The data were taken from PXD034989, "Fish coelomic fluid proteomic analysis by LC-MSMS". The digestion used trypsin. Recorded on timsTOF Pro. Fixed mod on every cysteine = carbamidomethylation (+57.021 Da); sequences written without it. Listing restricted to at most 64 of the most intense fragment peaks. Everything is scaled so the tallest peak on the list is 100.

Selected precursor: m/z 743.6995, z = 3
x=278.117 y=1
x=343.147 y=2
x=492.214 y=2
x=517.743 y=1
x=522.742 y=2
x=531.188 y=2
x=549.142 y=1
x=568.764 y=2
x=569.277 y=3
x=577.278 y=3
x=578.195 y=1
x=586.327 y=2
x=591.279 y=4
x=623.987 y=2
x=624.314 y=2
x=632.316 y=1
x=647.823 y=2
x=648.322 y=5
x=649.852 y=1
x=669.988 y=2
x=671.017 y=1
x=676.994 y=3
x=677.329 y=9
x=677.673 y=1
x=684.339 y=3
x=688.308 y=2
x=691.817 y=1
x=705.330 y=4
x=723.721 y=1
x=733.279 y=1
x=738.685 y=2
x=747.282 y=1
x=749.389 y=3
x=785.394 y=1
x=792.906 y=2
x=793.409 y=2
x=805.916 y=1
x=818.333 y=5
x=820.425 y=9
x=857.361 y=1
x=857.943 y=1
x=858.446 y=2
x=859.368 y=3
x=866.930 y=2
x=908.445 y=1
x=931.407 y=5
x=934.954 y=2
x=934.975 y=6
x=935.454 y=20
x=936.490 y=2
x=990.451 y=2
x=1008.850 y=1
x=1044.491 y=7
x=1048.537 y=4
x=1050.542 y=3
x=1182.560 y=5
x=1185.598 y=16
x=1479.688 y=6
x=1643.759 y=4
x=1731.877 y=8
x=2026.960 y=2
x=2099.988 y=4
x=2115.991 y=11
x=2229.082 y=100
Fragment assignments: 343.15: b3-H2O | 522.74: b9++ | 586.33: y5 | 591.28: b10++ | 647.82: b11++ | 649.85: y11++ | 676.99: y17+++ | 705.33: b12++ | 749.39: y6 | 792.91: y14++ | 793.41: y14++ iso1 | 820.43: y7 | 931.41: b8 | 934.98: y16++ | 935.45: y8 | 1044.49: b9 | 1048.54: y9 | 1185.60: y10 | 1643.76: b14 | 1731.88: y15 | 2115.99: y18 | 2229.08: prec
Candidate peptides:
* LSCHFSQAIHLDAYSNPLR (0.99)
Modifications: only the fixed ones; Chemical formula: C98H149N29O29S; Monoisotopic mass: 2228.0797 Da; Mass error: -1.3 ppm; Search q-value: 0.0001; Measured neutral mass: 2228.077 Da